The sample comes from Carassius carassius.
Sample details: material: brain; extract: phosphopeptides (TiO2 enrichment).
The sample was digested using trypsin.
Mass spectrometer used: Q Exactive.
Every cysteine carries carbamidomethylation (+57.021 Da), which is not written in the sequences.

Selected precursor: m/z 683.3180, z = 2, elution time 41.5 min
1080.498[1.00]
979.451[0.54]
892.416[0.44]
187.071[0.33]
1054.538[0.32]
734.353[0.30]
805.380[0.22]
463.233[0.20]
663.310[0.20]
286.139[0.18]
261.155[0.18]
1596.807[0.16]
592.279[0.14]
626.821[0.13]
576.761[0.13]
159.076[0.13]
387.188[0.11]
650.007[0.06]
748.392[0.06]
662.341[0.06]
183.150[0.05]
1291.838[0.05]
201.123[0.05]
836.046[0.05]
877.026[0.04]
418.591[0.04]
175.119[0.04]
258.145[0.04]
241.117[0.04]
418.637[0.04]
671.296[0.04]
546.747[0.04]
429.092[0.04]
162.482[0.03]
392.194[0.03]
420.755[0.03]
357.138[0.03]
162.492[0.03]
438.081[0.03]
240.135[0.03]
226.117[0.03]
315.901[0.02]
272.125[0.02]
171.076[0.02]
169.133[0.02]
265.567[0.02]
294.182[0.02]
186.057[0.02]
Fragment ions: y2 +NK (261.155), y3 +M (392.194), y4 +A (463.233), y5 +E (592.279), y6 +A (663.310), y7 +A (734.353), y8 +A (805.380), y9 +S (892.416), y10 +S (979.451), y11 +T (1080.498), b2 +DA (187.071), b3 +V (286.139), b4 +T (387.188), a2 (159.076), a3 (258.145), internal-VT (201.123), internal-AAE (272.125)
Possible sequences: {"DAVTSSAAAEAMNK": "99%"}
Elemental formula: C54H92N16O23S | Calculated monoisotopic mass: 1364.6242 Da | Mass error: -2.0 ppm | Intensity explained: 70% | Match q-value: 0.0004 | From protein: Fetuin B (fetub, A0A6P6J0I6) | Protein positions: 29-42